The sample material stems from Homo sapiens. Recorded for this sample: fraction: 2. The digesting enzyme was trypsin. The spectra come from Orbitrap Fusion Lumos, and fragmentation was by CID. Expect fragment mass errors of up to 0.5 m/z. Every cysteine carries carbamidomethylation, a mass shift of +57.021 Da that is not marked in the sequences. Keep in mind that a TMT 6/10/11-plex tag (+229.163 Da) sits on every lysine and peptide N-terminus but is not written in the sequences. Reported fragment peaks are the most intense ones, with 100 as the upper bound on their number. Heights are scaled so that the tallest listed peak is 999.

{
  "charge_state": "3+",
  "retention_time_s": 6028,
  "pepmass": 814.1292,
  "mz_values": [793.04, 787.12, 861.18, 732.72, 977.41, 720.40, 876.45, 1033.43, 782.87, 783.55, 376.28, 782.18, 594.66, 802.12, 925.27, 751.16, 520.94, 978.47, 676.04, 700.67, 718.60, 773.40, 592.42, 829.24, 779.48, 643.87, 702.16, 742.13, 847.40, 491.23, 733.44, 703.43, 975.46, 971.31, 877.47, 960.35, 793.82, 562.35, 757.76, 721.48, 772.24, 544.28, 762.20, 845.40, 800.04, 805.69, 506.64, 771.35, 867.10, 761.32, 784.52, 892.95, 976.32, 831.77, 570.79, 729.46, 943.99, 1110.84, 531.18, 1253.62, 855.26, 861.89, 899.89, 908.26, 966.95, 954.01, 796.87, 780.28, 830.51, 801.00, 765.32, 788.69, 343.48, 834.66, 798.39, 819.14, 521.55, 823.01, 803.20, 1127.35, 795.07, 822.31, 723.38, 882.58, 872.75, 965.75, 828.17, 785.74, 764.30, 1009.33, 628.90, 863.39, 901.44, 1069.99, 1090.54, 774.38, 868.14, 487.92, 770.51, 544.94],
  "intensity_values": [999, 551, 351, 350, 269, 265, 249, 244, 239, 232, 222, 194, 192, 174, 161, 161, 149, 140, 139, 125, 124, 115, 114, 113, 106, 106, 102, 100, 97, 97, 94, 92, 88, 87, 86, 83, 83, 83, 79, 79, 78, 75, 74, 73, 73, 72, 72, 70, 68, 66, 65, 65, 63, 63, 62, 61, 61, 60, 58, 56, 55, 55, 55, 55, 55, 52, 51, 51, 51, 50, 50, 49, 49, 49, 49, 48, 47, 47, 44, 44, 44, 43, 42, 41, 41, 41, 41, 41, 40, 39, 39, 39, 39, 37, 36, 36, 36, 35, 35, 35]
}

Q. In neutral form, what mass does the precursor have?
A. It comes to 2439.366 Da, via (m/z − 1.00728) × 3.

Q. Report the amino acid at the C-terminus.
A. Lysine, symbol K.

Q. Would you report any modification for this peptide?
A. Affirmative: oxidation on M6.

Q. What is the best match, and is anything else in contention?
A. EKNPLM[Oxidation]YLTGVQTDK
Reliability: high

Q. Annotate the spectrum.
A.
376.28 → y_1
491.23 → y_2
520.94 → b_5++
592.42 → y_3
594.66 → b_6++
676.04 → b_7++
703.43 → y_4-NH3
720.40 → y_4
721.48 → y_4 13C
732.72 → b_8++
782.87 → b_9++
830.51 → b_3
861.18 → b_11++
876.45 → y_6
877.47 → y_6 13C
925.27 → b_12++
975.46 → b_13++
977.41 → y_7
978.47 → y_7 13C
1090.54 → y_8
1253.62 → y_9